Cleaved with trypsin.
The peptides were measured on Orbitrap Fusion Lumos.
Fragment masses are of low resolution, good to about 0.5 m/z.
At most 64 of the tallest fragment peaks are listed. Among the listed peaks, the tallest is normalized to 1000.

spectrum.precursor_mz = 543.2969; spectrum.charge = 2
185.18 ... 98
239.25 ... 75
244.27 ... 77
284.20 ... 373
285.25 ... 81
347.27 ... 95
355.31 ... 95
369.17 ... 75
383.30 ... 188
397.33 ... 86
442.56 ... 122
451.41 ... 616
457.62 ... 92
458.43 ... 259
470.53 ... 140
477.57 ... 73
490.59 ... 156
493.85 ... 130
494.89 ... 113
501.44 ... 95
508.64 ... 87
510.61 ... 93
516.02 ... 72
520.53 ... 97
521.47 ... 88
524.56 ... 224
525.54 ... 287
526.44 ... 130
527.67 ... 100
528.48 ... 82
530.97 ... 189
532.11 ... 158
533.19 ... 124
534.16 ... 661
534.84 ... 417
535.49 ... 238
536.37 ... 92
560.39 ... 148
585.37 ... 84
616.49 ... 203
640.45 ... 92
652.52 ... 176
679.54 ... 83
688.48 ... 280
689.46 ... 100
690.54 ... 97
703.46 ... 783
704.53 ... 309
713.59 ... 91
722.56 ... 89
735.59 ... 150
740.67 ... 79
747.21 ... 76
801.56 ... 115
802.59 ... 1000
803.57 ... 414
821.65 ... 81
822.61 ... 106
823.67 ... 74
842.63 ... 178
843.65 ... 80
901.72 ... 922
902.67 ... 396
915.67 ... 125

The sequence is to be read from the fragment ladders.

The 2+ precursor at m/z 543.2969 corresponds to a neutral mass of 1084.579 Da.

y ions in order from the C-terminus, measured from water plus a proton (19.018):
y2 244.27: +225.25 = a gap that fits K/Q + P (order open)
y4 501.44: +257.17 = a gap that fits A + W, or E + K/Q, or R + T (order open)
y5 616.49: +115.05 = D
y6 703.46: +86.97 = S
y7 802.59: +99.13 = V
y8 901.72: +99.13 = V
Last y ion to MH+: 183.87 = a gap that fits A + L/I, or P + S (order open)

b ladder from the N-terminus, baseline proton = 1.007:
b2 185.18: +184.17 = a gap that fits A + L/I, or P + S (order open)
b3 284.20: +99.02 = V
b4 383.30: +99.10 = V
b5 470.53: +87.23 = S
b6 585.37: +114.84 = D
b7 713.59: +128.22 = K/Q
b8 842.63: +129.04 = E
Beyond the last b ion, up to the whole peptide (MH+, less water): 224.95 = a gap that fits K/Q + P (order open)

What the steps support is <gap 184.17>VVSD(K/Q)E<gap 225.25>; they leave the rest open.

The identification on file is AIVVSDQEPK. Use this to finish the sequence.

- AI: calculated 184.121, observed 184.17
- PK: calculated 225.148, observed 225.25
Peptide mass: 1084.576 Da (calculated).

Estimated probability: 0.99
Interpreted peaks:
244.27  y2
501.44  y4
616.49  y5
703.46  y6
802.59  y7
901.72  y8
451.41  y8²⁺
185.18  b2
284.20  b3
383.30  b4
470.53  b5
585.37  b6
713.59  b7
842.63  b8
355.31  y3-H2O or a4
534.16  parent-H2O²⁺
704.53  y6 iso1
803.57  y7 iso1
843.65  b8 iso1
902.67  y8 iso1